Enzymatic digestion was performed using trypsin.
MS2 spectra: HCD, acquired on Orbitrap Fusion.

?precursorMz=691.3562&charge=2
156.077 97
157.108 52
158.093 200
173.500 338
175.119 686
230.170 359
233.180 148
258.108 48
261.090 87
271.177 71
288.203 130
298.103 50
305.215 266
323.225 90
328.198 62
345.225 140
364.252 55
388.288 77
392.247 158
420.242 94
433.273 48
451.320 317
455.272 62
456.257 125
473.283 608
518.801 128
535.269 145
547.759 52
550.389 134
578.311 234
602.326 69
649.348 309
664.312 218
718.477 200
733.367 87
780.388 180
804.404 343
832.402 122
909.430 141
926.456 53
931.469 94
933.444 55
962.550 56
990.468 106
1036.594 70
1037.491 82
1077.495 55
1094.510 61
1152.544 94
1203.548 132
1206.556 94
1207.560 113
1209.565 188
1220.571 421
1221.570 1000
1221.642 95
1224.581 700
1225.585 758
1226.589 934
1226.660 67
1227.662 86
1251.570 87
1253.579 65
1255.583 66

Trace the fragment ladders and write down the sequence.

A precursor at m/z 691.3562 with charge 2+ means a neutral mass of 1380.698 Da.

y series, read from the C-terminus, beginning at water plus a proton (19.018):
y1 175.119: +156.101 = R
y2 288.203: +113.084 = L/I
y3 345.225: +57.022 = G
y4 473.283: +128.058 = Q
y5 602.326: +129.043 = E
y6 733.367: +131.041 = M
y7 804.404: +71.037 = A
y8 933.444: +129.040 = E
y9 990.468: +57.024 = G
Subtracting the last y ion from MH+: 391.24 = S with the terminal +304.21

We read the b series from the N-terminus, starting from a proton (1.007):
b1 392.247: +391.240 = S with the terminal +304.21
b? 578.311: +186.064 = a gap (could be W, or A + D, or E + G, in either order)
b? 649.348: +71.037 = A
b? 780.388: +131.040 = M
b? 909.430: +129.042 = E
b? 1037.491: +128.061 = Q
b? 1094.510: +57.019 = G
Going from the last b ion to the whole peptide (MH+ minus water): 269.18 = a gap (could be L/I + R, in either order)

The matched sequence, [+304.2071]-SGEAMEQGLR, has a theoretical mass of 1380.699 Da. Note that the steps do not separate L from I.

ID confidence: very strong, 99%
Fragment assignments: 157.108 y1-H2O | 158.093 y1-NH3 | 175.119 y1 | 258.108 int. GEA | 271.177 y2-NH3 | 288.203 y2 | 305.215 intact tag | 328.198 y3-NH3 | 345.225 y3 | 364.252 a1 | 392.247 b1 | 455.272 y4-H2O | 456.257 y4-NH3 | 473.283 y4 | 578.311 b3 | 602.326 y5 | 649.348 b4 | 733.367 y6 | 780.388 b5 | 804.404 y7 | 909.430 b6 | 933.444 y8 | 990.468 y9 | 1037.491 b7 | 1094.510 b8
Another precursor seems to contribute: [+304.2071]-DDEPAVK[+304.2071], 2+, precursor 691.39. Ions: 451.320 y1 | 535.269 b2 | 550.389 y2 | 664.312 b3 | 718.477 y4 | 832.402 b5 | 931.469 b6 | 962.550 y6